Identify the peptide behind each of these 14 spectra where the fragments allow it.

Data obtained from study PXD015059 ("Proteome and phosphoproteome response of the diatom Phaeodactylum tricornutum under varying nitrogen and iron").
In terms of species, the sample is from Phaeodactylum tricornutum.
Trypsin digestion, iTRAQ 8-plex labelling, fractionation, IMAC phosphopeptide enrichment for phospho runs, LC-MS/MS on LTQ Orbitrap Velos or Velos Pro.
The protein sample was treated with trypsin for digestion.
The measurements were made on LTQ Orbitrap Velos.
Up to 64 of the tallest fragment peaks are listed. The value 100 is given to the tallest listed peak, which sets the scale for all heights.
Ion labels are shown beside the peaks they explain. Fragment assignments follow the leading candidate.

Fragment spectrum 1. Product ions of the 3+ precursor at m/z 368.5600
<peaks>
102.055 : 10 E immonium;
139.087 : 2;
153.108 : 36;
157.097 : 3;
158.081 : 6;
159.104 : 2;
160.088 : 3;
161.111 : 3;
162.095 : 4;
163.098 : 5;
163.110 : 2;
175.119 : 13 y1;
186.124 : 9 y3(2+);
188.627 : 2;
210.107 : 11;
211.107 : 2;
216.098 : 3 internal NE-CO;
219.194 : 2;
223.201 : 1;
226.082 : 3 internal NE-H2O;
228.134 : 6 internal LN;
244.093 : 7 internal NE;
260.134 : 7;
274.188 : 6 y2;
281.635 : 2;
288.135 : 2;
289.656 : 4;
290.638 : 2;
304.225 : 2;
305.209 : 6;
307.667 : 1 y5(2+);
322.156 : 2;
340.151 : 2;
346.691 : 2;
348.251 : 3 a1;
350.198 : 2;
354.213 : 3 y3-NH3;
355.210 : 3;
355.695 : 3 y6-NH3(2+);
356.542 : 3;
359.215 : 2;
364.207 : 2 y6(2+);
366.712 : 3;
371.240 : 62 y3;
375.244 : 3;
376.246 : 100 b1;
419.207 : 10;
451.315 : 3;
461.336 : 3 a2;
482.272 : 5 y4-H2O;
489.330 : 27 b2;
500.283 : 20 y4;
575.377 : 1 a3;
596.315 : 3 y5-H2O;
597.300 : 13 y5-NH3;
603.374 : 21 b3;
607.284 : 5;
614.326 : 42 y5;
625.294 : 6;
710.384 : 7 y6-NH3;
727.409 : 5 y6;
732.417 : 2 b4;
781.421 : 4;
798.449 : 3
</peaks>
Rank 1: (itraq8)-ALNEPVR selected as M+1 (prob. 99%)
Theoretical neutral mass: 1101.6449 Da
Protein: 60S ribosomal protein L12 (PTTT1_LOCUS18237, A0A8J9TB18)

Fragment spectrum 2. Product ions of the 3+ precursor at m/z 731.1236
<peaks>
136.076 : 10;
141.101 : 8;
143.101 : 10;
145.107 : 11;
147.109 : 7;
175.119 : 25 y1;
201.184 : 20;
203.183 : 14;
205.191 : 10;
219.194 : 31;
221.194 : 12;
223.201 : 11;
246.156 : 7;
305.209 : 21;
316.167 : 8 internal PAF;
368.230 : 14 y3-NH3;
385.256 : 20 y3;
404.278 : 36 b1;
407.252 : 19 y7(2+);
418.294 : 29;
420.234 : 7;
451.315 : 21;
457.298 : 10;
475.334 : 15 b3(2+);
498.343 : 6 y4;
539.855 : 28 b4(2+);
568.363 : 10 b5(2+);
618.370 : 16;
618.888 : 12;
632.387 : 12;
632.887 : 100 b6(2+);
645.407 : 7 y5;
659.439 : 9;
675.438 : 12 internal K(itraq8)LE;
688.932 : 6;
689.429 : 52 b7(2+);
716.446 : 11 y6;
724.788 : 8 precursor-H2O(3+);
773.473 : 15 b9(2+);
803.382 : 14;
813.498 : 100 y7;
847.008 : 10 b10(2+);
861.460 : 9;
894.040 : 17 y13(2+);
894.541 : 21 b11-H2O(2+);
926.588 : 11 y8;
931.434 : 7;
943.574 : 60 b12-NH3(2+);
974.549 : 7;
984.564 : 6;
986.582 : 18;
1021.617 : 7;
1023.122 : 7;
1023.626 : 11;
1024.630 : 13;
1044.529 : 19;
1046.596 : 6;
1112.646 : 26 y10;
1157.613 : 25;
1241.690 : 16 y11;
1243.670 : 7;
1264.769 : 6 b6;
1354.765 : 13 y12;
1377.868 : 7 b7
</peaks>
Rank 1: (itraq8)-VK(itraq8)LEGEIPAFIPLR selected as M+1 (prob. 99%)
Theoretical neutral mass: 2189.3397 Da
Protein: S1 motif domain-containing protein (PHATRDRAFT_47879, B7G582)

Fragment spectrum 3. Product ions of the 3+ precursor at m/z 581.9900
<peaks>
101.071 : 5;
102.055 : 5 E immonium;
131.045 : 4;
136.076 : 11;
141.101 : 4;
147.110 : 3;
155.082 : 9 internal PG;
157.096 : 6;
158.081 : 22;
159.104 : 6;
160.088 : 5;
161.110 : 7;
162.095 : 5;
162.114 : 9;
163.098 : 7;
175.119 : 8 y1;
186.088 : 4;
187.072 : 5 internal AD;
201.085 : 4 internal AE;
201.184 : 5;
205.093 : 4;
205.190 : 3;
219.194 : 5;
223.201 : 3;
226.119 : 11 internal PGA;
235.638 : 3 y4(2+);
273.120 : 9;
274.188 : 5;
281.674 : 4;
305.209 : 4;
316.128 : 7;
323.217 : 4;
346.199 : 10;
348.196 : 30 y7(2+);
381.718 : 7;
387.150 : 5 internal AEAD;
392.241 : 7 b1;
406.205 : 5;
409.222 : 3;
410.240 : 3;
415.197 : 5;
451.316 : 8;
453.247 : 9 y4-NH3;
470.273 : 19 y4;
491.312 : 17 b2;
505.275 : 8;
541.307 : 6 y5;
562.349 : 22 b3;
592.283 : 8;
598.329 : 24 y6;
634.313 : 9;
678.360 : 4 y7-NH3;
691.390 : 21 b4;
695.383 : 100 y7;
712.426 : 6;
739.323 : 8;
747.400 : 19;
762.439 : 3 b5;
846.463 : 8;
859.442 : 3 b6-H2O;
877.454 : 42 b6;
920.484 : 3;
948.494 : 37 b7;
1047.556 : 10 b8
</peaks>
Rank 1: (itraq8)-SVAEADAVPGAPPTR selected as M+2 (prob. 99%)
Theoretical neutral mass: 1740.9313 Da
Protein: Cytochrome b5 heme-binding domain-containing protein (PHATRDRAFT_50443, B7GE50)

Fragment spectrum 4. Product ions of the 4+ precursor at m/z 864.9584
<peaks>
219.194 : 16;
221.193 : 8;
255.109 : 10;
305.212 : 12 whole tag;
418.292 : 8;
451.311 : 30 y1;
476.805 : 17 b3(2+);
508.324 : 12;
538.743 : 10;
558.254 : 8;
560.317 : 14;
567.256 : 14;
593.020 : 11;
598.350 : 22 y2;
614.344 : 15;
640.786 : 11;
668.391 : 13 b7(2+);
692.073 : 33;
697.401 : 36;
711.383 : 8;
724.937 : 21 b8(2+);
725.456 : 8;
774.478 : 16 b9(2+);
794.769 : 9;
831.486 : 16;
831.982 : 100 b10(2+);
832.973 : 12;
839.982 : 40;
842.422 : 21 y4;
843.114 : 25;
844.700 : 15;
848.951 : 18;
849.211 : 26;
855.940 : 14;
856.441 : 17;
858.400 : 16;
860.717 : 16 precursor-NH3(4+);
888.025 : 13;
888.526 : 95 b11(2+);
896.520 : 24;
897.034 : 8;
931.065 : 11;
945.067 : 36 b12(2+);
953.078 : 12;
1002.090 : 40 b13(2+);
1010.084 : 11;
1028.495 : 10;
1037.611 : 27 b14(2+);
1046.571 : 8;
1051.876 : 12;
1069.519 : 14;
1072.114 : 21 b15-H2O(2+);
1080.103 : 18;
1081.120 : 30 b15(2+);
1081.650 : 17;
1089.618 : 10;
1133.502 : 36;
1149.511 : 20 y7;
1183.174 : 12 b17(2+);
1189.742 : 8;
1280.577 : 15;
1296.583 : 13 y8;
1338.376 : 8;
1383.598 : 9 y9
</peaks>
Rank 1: (itraq8)-NTK(itraq8)PSAQLVDLINASFGSM(diox)DEM(ox)K(itraq8) (prob. 90%)
Theoretical neutral mass: 3455.8044 Da
Protein: Superoxide dismutase (PTTT1_LOCUS13902, A0A8J9S3M0)

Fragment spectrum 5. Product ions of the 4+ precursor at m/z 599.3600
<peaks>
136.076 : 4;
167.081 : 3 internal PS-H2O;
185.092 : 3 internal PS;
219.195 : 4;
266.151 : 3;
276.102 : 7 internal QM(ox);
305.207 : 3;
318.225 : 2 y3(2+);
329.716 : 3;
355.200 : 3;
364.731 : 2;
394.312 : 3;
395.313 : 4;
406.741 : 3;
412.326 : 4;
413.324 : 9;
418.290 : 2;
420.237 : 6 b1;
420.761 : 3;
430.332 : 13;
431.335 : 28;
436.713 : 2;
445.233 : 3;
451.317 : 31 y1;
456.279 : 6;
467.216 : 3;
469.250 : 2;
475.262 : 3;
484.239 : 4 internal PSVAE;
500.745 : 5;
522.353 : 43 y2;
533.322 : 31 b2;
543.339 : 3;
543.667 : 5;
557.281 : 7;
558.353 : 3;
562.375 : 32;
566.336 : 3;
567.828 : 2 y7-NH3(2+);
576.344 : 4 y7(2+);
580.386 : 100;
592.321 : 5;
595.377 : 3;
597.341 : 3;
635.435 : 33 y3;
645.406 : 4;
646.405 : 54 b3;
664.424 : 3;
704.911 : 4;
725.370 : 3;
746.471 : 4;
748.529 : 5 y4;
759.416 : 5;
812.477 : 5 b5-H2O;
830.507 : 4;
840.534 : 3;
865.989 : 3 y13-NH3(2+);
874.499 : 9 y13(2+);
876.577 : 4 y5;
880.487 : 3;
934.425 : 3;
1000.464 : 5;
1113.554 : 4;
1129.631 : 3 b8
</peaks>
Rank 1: (itraq8)-DLLPSVAELQM(ox)QLLAK(itraq8) selected as M+1 (prob. 99%)
Theoretical neutral mass: 2392.3861 Da
Protein: Myosin 29 (C6JVY2)

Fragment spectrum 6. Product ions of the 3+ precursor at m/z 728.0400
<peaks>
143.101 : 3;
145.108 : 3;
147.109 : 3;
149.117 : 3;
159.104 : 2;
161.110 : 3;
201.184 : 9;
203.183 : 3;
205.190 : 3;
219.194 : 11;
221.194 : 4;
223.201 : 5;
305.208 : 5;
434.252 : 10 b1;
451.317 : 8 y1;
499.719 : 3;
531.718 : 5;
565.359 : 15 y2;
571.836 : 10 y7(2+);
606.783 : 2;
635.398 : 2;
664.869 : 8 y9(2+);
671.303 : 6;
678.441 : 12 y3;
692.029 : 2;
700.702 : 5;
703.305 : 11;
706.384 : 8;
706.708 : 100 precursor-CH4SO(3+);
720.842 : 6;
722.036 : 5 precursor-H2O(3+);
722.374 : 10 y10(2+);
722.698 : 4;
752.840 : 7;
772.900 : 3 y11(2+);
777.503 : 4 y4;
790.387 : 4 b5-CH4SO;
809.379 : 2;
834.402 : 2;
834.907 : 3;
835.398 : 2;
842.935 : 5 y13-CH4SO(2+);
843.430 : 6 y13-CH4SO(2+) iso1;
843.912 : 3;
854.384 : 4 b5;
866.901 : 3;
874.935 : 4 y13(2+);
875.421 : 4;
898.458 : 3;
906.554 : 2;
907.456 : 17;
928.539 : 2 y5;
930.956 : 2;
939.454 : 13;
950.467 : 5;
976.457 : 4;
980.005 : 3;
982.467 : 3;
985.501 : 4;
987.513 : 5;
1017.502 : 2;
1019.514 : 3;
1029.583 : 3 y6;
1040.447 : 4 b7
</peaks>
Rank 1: (itraq8)-EGM(ox)TDADLTEVINK(itraq8), carrying a sodium ion in place of a proton (+21.982 Da) at an undetermined site (prob. 90%)
Protein: S-adenosylmethionine synthase (PHATRDRAFT_bd913, B7S466)

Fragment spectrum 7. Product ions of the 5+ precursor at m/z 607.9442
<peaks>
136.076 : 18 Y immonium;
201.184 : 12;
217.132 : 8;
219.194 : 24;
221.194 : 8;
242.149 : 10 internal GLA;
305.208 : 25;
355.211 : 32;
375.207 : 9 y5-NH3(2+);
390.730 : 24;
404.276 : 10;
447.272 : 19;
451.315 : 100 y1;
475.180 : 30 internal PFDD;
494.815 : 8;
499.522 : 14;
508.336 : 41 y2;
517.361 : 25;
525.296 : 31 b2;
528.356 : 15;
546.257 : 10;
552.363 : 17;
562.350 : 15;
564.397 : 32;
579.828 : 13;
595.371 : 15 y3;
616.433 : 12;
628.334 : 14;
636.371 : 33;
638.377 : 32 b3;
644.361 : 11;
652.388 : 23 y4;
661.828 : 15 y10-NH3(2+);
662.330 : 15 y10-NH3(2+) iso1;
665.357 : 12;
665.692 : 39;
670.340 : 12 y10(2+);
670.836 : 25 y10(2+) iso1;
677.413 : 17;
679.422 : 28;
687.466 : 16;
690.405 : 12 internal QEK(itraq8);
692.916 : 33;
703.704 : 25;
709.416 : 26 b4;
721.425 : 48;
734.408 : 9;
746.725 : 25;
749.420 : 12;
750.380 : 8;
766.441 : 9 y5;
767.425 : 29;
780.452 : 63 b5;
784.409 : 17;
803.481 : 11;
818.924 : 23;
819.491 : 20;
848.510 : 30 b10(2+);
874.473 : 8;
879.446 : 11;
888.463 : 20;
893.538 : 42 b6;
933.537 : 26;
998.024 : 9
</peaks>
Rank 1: (itraq8)-YGLAALLQEK(itraq8)PFDDVNGSGK(itraq8) selected as M+1 (prob. 50%); (itraq8)-YGLAALLQEK(itraq8)PFDDVN(deam)GSGK(itraq8) (prob. 50%)
Either deamidation, or the instrument picked a heavier isotope.
Protein: GLNA, glutamine synthase (GLNA, B7G6Q6)

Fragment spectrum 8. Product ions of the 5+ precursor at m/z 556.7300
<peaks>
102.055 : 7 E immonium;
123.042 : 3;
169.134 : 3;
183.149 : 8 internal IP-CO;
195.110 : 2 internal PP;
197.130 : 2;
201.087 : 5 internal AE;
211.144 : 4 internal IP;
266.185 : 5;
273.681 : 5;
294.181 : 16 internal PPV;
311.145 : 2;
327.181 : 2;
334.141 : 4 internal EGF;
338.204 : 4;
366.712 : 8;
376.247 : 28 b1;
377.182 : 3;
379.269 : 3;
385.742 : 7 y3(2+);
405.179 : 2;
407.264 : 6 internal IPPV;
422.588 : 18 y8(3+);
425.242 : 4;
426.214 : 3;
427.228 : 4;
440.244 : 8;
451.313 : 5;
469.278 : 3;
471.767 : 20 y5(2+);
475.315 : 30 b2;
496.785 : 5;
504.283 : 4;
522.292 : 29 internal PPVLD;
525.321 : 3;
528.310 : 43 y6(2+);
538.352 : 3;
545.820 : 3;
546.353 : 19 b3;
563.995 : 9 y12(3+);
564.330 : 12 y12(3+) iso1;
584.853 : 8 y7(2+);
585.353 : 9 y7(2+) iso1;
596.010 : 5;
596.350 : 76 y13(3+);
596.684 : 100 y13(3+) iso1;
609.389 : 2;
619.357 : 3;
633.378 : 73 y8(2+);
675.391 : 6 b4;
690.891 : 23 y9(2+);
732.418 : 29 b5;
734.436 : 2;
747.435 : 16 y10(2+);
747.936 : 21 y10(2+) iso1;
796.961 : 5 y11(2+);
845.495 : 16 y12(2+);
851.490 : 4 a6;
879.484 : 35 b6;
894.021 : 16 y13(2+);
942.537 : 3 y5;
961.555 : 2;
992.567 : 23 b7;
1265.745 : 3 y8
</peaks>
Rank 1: (itraq8)-AVAEGFIPPVLDPILGDYK(itraq8)R selected as M+1 (prob. 99%)
Theoretical neutral mass: 2777.5941 Da
Protein: Exportin-1 (PTTT1_LOCUS33300, A0A8J9X6S1)

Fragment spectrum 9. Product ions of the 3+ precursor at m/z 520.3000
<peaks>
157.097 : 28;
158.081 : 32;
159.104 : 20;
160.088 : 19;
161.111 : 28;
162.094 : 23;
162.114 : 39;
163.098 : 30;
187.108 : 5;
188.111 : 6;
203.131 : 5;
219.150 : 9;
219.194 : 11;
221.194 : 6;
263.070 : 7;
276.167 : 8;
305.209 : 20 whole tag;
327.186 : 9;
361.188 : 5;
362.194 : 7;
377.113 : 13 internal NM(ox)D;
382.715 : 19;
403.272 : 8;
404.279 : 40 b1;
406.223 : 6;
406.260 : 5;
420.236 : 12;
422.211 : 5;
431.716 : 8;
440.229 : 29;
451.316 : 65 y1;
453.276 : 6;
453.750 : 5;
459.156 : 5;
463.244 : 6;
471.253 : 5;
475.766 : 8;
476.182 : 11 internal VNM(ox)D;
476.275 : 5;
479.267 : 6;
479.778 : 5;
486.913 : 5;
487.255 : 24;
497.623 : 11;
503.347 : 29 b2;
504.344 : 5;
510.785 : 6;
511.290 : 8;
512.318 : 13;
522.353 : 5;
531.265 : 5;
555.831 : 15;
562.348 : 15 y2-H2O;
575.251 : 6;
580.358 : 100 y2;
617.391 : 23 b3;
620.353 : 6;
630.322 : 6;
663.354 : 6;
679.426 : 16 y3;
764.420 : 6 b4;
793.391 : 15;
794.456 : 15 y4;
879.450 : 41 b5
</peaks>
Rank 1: (itraq8)-VVNM(ox)DVEK(itraq8) selected as M+1 (prob. 99%)
Theoretical neutral mass: 1556.8694 Da
Protein: Cullin family profile domain-containing protein (PTTT1_LOCUS46899, A0A8J9X6G8)

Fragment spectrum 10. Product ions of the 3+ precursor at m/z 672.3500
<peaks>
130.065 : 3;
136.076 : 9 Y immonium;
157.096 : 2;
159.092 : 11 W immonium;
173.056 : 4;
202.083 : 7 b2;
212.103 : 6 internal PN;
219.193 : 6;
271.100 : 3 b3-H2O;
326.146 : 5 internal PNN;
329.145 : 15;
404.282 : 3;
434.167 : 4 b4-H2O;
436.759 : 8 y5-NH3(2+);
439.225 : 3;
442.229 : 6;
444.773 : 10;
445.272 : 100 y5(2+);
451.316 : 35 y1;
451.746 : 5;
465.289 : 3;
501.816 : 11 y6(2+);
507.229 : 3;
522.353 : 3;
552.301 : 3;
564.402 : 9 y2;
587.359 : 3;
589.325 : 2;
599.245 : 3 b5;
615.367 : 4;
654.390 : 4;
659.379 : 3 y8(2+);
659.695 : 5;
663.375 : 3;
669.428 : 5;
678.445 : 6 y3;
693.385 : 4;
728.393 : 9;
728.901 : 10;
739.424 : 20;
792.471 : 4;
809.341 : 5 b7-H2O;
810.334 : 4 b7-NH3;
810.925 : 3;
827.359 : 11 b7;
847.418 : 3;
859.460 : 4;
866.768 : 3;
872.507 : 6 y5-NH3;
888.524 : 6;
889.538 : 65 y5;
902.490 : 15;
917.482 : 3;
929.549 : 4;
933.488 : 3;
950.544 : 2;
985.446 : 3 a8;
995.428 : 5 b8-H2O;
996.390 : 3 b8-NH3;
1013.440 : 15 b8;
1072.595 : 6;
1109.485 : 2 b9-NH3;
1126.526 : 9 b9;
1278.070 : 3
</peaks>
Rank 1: NSSYFVEWIPNNLK(itraq8) (prob. 99%)
Theoretical neutral mass: 2014.0467 Da

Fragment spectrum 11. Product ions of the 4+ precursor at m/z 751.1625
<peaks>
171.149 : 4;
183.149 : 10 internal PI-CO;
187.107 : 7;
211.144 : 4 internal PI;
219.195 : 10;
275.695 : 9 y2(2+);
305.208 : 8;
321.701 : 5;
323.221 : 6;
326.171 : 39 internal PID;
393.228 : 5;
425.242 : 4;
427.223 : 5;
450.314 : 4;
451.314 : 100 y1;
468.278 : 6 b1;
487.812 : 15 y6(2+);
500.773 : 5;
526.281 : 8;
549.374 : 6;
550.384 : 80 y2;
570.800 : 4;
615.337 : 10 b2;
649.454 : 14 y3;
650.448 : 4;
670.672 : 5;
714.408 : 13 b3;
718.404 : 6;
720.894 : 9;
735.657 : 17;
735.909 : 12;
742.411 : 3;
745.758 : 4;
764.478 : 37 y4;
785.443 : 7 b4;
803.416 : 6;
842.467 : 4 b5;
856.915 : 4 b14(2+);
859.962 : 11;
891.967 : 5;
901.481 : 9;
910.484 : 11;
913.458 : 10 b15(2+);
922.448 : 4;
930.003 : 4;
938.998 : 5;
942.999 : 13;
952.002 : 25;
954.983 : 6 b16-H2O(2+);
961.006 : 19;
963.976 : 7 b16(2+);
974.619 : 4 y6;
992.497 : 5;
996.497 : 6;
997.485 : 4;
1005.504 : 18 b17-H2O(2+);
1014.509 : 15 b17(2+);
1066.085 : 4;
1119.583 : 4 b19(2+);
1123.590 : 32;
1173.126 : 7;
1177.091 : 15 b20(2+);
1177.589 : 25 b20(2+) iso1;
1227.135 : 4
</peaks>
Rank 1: (itraq8)-YFVAGGTC(cam)AAISH(ox)GITTPIDVVK(itraq8) (prob. 65%); anything else (prob. 35%)

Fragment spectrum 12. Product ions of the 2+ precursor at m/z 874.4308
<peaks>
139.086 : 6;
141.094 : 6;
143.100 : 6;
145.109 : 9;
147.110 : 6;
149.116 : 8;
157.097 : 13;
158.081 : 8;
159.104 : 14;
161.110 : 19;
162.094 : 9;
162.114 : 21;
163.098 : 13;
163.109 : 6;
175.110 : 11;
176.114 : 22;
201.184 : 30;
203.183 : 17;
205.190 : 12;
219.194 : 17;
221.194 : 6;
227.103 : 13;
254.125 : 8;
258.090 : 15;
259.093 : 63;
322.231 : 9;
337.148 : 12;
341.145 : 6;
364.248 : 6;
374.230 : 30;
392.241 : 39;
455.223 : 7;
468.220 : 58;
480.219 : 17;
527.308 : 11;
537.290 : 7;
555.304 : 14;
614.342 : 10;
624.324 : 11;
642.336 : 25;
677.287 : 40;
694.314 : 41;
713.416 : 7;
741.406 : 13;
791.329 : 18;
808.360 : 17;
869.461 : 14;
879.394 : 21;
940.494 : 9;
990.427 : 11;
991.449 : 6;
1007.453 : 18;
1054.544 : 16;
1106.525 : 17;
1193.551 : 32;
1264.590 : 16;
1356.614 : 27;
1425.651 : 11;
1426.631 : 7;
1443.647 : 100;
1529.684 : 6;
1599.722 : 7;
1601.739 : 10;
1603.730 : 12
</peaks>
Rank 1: not identified

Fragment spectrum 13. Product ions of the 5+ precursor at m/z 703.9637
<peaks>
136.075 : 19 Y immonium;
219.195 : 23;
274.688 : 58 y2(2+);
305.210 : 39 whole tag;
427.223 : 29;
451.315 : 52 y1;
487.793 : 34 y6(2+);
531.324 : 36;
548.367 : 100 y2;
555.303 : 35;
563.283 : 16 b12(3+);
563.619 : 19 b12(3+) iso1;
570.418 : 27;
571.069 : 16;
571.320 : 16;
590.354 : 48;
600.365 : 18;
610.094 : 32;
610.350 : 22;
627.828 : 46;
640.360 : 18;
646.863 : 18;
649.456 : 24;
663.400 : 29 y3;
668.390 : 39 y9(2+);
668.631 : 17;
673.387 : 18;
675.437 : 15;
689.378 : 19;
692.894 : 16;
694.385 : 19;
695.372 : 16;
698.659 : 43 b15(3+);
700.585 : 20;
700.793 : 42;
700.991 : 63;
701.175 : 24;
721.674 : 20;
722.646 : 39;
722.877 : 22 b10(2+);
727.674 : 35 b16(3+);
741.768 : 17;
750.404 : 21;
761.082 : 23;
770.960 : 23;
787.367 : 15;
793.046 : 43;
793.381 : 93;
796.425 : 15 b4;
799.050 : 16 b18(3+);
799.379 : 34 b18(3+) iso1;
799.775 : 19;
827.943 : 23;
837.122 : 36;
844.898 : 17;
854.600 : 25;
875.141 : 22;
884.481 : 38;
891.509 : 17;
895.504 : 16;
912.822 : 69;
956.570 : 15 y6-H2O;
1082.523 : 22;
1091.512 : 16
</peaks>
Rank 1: (itraq8)-AWFSGHFHLGQDYQDSITFPTIDPK(itraq8) (prob. 80%); anything else (prob. 20%)

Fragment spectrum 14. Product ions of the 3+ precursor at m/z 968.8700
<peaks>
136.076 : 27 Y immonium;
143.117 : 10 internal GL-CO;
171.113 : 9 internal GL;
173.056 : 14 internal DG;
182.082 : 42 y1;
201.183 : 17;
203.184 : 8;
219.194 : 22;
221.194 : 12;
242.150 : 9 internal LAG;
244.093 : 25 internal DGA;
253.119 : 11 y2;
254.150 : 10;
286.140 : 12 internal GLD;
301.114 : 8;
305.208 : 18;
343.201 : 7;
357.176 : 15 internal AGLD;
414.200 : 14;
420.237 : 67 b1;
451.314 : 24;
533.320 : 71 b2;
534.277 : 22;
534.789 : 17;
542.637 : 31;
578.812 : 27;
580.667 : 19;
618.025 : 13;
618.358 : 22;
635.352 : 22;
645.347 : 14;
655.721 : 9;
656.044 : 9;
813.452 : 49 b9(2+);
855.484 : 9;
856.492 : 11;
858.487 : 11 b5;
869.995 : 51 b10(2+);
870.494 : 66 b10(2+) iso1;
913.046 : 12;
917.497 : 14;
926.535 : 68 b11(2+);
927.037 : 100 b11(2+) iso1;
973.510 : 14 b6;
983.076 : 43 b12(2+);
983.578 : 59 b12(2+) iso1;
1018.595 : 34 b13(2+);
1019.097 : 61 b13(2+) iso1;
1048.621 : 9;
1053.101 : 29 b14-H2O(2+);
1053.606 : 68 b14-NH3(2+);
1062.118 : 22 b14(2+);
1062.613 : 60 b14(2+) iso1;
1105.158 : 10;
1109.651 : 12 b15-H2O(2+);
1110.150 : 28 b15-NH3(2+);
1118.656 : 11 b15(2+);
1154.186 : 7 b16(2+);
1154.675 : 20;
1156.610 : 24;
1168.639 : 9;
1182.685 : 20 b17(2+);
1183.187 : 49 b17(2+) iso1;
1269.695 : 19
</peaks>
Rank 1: (itraq8)-DIPLDDGYK(itraq8)LLIASLAGLDGAY selected as M+3 (prob. 99%)
Theoretical neutral mass: 2900.5996 Da
Protein: MPN domain-containing protein (PTTT1_LOCUS44252, A0A8J9TKL9)